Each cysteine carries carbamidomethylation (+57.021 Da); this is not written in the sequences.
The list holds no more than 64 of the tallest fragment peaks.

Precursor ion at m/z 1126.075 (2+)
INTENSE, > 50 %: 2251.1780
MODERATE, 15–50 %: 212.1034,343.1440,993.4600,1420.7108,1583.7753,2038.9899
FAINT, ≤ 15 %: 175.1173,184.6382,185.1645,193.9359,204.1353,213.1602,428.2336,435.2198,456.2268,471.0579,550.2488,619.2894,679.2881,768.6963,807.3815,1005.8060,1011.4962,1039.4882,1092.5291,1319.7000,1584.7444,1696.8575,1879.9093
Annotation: 204.1353 = y2, 435.2198 = y5, 550.2488 = y6, 679.2881 = y7, 807.3815 = y8, 993.4600 = y9, 1092.5291 = y10, 1420.7108 = y13, 1583.7753 = y14, 1696.8575 = y15, 2038.9899 = y18, 213.1602 = b2, 1011.4962 = y18-NH3++, 185.1645 = a2, 212.1034 = int. PN, 343.1440 = int. PNM, 456.2268 = int. PNML, 619.2894 = int. PNMLY
Likeliest peptide: LVPNMLYTNLVWKEDGSSGK
Probability correct: 99%
Chemical formula: C101H159N25O31S | Monoisotopic mass: 2250.1355 Da | Species: Nitrososphaera viennensis | Observed mass: 2250.135 Da | Residues the ladder does not order: L1-V2, P3-M5, T8-L10, G16-S18, G19-K20

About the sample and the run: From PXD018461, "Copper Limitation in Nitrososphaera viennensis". organism=Nitrososphaera viennensis EN76. Experimental condition: strain: EN76; material: cells; treatment: copper limitation (TETA chelator); time: 13 days; extract: TRIzol protein extract. Digestion of the proteins employed trypsin. Spectra from Q Exactive Plus. Processing: isotope clusters collapsed and converted to charge 1; other peaks left as measured.